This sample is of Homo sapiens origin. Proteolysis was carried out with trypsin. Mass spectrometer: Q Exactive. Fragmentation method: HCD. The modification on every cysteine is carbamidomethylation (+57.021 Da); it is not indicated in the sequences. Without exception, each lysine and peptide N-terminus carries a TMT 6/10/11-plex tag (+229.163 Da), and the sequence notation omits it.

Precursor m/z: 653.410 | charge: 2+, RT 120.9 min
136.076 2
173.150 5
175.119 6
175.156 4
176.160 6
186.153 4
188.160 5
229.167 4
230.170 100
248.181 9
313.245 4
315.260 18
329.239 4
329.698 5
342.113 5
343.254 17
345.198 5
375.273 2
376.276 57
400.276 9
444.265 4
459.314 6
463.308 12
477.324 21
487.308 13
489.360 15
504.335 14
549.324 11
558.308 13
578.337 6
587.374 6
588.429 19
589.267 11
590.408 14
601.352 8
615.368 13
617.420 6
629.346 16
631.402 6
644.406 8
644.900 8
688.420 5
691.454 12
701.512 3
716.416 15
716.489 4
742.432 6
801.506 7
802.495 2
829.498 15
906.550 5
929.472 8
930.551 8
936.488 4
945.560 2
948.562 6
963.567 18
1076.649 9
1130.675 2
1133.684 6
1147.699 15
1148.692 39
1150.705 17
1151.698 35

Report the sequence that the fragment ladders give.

From precursor m/z 653.410 and charge 2+, the neutral mass comes to 1304.805 Da.

We read the y series from the C-terminus, starting from water plus a proton (19.018):
y1 376.276: +357.258 = K(+229.16)
y2 477.324: +101.048 = T
y3 590.408: +113.084 = L/I
y4 691.454: +101.046 = T
y6 906.550: +215.096 = possibly N + T, or Q + S (order not shown)
y7 963.567: +57.017 = G
From the final y ion to the full peptide (MH+): 342.25 = L/I with the terminal +229.16

Here is the b series, read from the N-terminus and starting from a proton (1.007):
b1 343.254: +342.247 = L/I with the terminal +229.16
b2 400.276: +57.022 = G
b3 487.308: +87.032 = S
b4 615.368: +128.060 = Q
b5 716.416: +101.048 = T
b6 829.498: +113.082 = L/I
b7 930.551: +101.053 = T
Difference between MH+ less water and the last b ion: 357.25 = K(+229.16)

The peptide LGSQTLTK is the match, with a theoretical mass of 1304.807 Da. Caveat: nothing in these steps tells L from I.

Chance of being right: 0.99
Identified fragments: y1 = 376.276, y2 = 477.324, y3 = 590.408, y4 = 691.454, y6 = 906.550, y7 = 963.567, b1 = 343.254, b2 = 400.276, b3 = 487.308, b4 = 615.368, b5 = 716.416, b6 = 829.498, b7 = 930.551, y5-H2O = 801.506, y7-H2O = 945.560, a1 = 315.260, a3 = 459.314, a4 = 587.374, a5 = 688.420, parent-H2O++ = 644.406, parent-NH3++ = 644.900, cleaved tag = 230.170